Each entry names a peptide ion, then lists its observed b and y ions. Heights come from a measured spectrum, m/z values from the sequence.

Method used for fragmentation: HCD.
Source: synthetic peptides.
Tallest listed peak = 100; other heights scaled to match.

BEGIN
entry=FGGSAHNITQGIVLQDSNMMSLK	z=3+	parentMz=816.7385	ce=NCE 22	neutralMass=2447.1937
"M/Z","Rel. Int. (%)","assignment"
"147.113","11","y1"
"260.197","7","y2"
"262.119","3","b3"
"347.229","26","y3"
"478.269","11","y4"
"507.244","4","b10++"
"527.239","21","y9++"
"535.754","53","b11++"
"583.781","37","y10++"
"592.296","81","b12++"
"609.310","4","y5"
"633.315","29","y11++"
"641.831","100","b13++"
"689.857","8","y12++"
"698.373","31","b14++"
"718.368","14","y13++"
"723.353","10","y6"
"762.402","13","b15++"
"782.397","9","y14++"
"784.374","11","b8"
"810.385","27","y7"
"819.915","11","b16++"
"863.431","4","b17++"
"885.421","8","b9"
"920.453","4","b18++"
"925.412","57","y8"
"985.973","6","b19++"
"1013.480","8","b10"
"1051.493","7","b20++"
"1053.470","67","y9"
"1070.501","21","b11"
"1095.009","6","b21++"
"1166.554","50","y10"
"1183.585","30","b12"
"1265.623","29","y11"
"1282.654","23","b13"
"1395.738","7","b14"
END

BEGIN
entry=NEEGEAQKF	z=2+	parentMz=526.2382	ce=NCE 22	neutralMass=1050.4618
"M/Z","Rel. Int. (%)","assignment"
"166.086","19","y1"
"244.093","85","b2"
"294.181","28","y2"
"340.174","1","y6++"
"373.135","29","b3"
"404.695","2","y7++"
"422.240","9","y3"
"430.157","4","b4"
"443.699","13","b8++"
"469.217","7","y8++"
"493.277","21","y4"
"559.199","11","b5"
"622.320","7","y5"
"630.237","7","b6"
"679.341","65","y6"
"758.295","19","b7"
"808.384","100","y7"
"886.390","9","b8"
"937.426","5","y8"
END

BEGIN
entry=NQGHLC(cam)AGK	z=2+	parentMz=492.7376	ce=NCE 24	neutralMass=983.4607
"M/Z","Rel. Int. (%)","assignment"
"147.113","10","y1"
"204.134","13","y2"
"243.109","40","b2"
"275.171","7","y3"
"300.130","5","b3"
"371.687","7","y7++"
"435.202","17","y4"
"435.716","16","y8++"
"437.189","6","b4"
"548.286","19","y5"
"550.273","8","b5"
"685.345","17","y6"
"710.304","8","b6"
"742.366","100","y7"
"781.341","10","b7"
"838.362","8","b8"
END

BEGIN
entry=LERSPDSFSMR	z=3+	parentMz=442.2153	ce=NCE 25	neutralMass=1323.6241
"M/Z","Rel. Int. (%)","assignment"
"175.119","13","y1"
"197.099","3","y3++"
"200.121","1","b3++"
"243.134","4","b2"
"243.637","2","b4++"
"270.634","8","y4++"
"292.164","4","b5++"
"306.159","9","y2"
"314.150","2","y5++"
"349.677","28","b6++"
"393.191","100","y3"
"393.193","100","b7++"
"399.235","4","b3"
"466.727","3","b8++"
"486.267","9","b4"
"510.243","6","b9++"
"540.260","33","y4"
"541.756","25","y9++"
"606.277","67","y10++"
"627.292","38","y5"
"698.347","21","b6"
"742.319","8","y6"
"785.379","24","b7"
"839.372","1","y7"
"932.447","1","b8"
END

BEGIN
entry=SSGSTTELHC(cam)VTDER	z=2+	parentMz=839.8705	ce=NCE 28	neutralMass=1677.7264
"M/Z","Rel. Int. (%)","assignment"
"175.071","3","b2"
"175.119","25","y1"
"232.093","3","b3"
"304.162","90","y2"
"319.125","3","b4"
"419.188","10","y3"
"458.701","7","y7++"
"515.243","4","y8++"
"520.236","32","y4"
"521.220","3","b6"
"579.764","2","y9++"
"619.305","23","y5"
"630.288","22","y10++"
"650.263","9","b7"
"680.812","17","y11++"
"724.328","17","y12++"
"752.838","36","y13++"
"763.347","11","b8"
"779.335","69","y6"
"796.354","14","y14++"
"900.406","27","b9"
"916.394","100","y7"
"1029.478","52","y8"
"1060.436","10","b10"
"1158.521","30","y9"
"1159.505","17","b11"
"1259.568","25","y10"
"1360.616","11","y11"
"1375.579","37","b13"
"1504.622","10","b14"
END

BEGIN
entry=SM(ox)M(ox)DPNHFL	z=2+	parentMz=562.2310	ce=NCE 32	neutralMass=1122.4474
"M/Z","Rel. Int. (%)","assignment"
"132.102","19","y1"
"235.075","82","b2"
"279.170","32","y2"
"314.166","3","y5++"
"382.110","11","b3"
"416.229","38","y3"
"423.149","27","b7++"
"445.197","6","y7++"
"496.684","5","b8++"
"497.137","36","b4"
"518.715","10","y8++"
"627.325","100","y5"
"708.233","14","b6"
"742.352","34","y6"
"845.292","14","b7"
"889.387","82","y7"
END

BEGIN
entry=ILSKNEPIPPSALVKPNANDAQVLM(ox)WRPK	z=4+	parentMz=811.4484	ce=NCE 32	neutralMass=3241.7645
"M/Z","Rel. Int. (%)","assignment"
"147.113","13","y1"
"227.175","45","b2"
"244.166","31","y2"
"314.207","6","b3"
"343.198","6","b6++"
"367.194","4","y5++"
"391.724","37","b7++"
"400.267","18","y3"
"423.736","16","y6++"
"442.302","6","b4"
"473.271","12","y7++"
"496.792","10","b9++"
"545.319","8","b10++"
"556.345","16","b5"
"572.818","5","y9++"
"586.346","28","y4"
"624.353","11","b12++"
"630.332","9","y10++"
"685.388","69","b6"
"733.381","34","y5"
"751.072","11","y20+++"
"779.893","8","y13++"
"782.441","52","b7"
"783.423","95","y21+++"
"828.420","28","y14++"
"846.465","53","y6"
"892.467","19","y15++"
"895.525","100","b8"
"942.001","10","y16++"
"945.534","29","y7"
"1073.592","15","y8"
"1077.578","8","y19++"
"1126.104","14","y20++"
"1144.630","11","y9"
END

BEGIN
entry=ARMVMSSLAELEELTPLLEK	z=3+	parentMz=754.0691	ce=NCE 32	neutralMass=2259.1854
"M/Z","Rel. Int. (%)","assignment"
"147.113","13","y1"
"276.155","17","y2"
"359.186","2","b3"
"382.183","2","b7++"
"389.239","20","y3"
"407.258","2","y7++"
"438.725","12","b8++"
"458.254","9","b4"
"474.244","18","b9++"
"502.324","4","y4"
"536.300","2","y9++"
"538.765","26","b10++"
"589.295","12","b5"
"599.376","100","y5"
"659.828","8","b12++"
"676.327","5","b6"
"700.424","75","y6"
"724.350","2","b13++"
"763.359","30","b7"
"813.508","40","y7"
"831.415","6","b15++"
"876.443","41","b8"
"942.551","49","y8"
"947.480","36","b9"
"1071.593","47","y9"
"1076.523","89","b10"
"1184.677","13","y10"
"1189.607","14","b11"
"1313.720","7","y11"
"1318.649","7","b12"
"1384.757","2","y12"
"1447.692","7","b13"
END

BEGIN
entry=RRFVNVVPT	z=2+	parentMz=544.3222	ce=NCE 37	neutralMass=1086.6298
"M/Z","Rel. Int. (%)","assignment"
"120.066","4","y1"
"217.118","100","y2"
"280.177","1","b4++"
"313.210","1","b2"
"316.187","3","y3"
"337.198","62","b5++"
"386.732","86","b6++"
"415.255","1","y4"
"436.267","56","b7++"
"484.793","6","b8++"
"559.346","1","b4"
"628.366","1","y6"
"673.389","10","b5"
"772.458","21","b6"
"871.526","15","b7"
"931.536","1","y8"
END

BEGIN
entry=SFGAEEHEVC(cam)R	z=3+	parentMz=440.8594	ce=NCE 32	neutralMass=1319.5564
"M/Z","Rel. Int. (%)","assignment"
"175.119","13","y1"
"235.108","14","b2"
"292.129","2","b3"
"335.150","15","y2"
"350.663","46","y5++"
"415.185","14","y6++"
"434.218","30","y3"
"479.706","13","y7++"
"515.225","20","y8++"
"543.735","100","y9++"
"563.261","56","y4"
"617.269","7","y10++"
"700.320","48","y5"
"829.362","21","y6"
"958.405","10","y7"
END